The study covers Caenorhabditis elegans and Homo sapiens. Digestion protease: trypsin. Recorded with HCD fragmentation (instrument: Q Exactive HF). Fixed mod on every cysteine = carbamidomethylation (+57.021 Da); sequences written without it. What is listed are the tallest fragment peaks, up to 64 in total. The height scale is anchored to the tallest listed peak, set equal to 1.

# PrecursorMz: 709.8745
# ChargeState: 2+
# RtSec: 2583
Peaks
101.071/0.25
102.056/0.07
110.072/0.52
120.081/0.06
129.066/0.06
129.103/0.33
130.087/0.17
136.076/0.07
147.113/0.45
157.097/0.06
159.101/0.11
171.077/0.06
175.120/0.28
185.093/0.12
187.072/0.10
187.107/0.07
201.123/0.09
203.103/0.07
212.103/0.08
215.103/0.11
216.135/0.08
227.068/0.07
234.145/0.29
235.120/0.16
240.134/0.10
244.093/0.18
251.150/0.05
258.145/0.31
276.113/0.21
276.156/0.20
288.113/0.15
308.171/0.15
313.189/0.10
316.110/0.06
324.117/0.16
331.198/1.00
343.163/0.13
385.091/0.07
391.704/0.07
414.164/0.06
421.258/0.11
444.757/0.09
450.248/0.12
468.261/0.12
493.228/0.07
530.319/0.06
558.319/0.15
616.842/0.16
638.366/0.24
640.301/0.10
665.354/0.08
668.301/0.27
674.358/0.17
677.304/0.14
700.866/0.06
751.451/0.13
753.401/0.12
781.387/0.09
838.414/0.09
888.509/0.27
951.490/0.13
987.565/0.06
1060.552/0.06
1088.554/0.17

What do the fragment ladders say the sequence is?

The precursor's neutral mass is 1417.734 Da, given m/z 709.8745 and charge 2+.

Stepping through the y ions from the C-terminus, beginning from water plus a proton (19.018):
y1 147.113: +128.095 = K
y2 234.145: +87.032 = S
y3 331.198: +97.053 = P
y4 468.261: +137.063 = H
y6 638.366: +170.105 = possibly A + V, or G + L/I (order not shown)
y7 751.451: +113.085 = L/I
y8 888.509: +137.058 = H
y9 987.565: +99.056 = V
What is left from the last y ion to MH+: 431.18 = a gap, left open

We read the b series from the N-terminus, starting from a proton (1.007):
b(n) 187.072: +186.065 = possibly W, or A + D, or E + G (order not shown)
b(n) 244.093: +57.021 = G
b(n) 668.301: +424.208 = a gap, left open
b(n) 781.387: +113.086 = L/I
b(n) 838.414: +57.027 = G
b(n) 951.490: +113.076 = L/I
b(n) 1088.554: +137.064 = H
Last b ion to MH+ minus water: 312.18 = a gap, left open

Joining the ladders at b 244.093 and y 987.565: 188.09 = possibly S + T (order not shown)

Sequence with mass gaps: {186.065}G{188.09}VHLGLHPSK. Mass does not tell L from I, so L stands for either.

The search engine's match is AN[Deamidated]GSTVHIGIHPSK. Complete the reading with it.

- AN[Deamidated]: calculated 186.064, observed 186.065
- ST: calculated 188.080, observed 188.09
Total: 1417.731 Da calculated, 1417.734 Da from the precursor.

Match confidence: 99%
Peak assignments: y1 147.11; y2 234.15; y3 331.20; y4 468.26; y6 638.37; y7 751.45; y8 888.51; y8++ 444.76; y9 987.57; y12++ 616.84; y13++ 674.36; b2 187.07; b3 244.09; b7 668.30; b8 781.39; b9 838.41; b10 951.49; b11 1088.55; y1-H2O 129.10; y1-NH3 130.09; y2-H2O 216.14; y3-H2O 313.19; y4-H2O 450.25; y13-H2O++ 665.35; b3-NH3 227.07; b5-H2O 414.16; a11 1060.55; precursor-H2O++ 700.87; PS-CO internal 157.10; PS internal 185.09; TV internal 201.12; HP internal 235.12; HI internal 251.15; HIG internal 308.17; HIGI internal 421.26; imm(H) 110.07